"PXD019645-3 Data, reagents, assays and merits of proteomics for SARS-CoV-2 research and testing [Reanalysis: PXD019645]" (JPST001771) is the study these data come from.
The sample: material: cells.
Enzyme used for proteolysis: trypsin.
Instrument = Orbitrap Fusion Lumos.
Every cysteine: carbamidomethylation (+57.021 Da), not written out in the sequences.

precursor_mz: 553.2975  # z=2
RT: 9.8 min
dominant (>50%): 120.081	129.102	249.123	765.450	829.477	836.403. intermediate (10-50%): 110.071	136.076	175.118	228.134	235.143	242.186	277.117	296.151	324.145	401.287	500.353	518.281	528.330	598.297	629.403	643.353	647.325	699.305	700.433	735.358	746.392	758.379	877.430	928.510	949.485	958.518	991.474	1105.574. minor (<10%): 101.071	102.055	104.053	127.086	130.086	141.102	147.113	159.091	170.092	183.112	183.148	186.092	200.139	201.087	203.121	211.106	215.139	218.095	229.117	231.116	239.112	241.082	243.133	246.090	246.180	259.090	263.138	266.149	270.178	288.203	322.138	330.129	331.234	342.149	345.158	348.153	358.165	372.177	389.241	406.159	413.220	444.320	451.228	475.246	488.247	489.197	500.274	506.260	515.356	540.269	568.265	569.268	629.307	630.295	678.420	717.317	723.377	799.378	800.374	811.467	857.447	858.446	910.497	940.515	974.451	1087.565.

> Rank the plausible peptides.
FEEAEVIIR
Chance of being right: 99%

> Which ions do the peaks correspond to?
102.055	imm(E)
120.081	imm(F)
175.118	y1
249.123	a2
277.117	b2
288.203	y2
330.129	int. EEA
401.287	y3
406.159	b3
500.353	y4
629.403	y5
700.433	y6
800.374	b7-18
811.467	y7-18
829.477	y7
940.515	y8-18
958.518	y8

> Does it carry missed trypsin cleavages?
Count: 0.

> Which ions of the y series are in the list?
y1, y2, y3, y4, y5, y6, y7 and y8.

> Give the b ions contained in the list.
b2 and b3.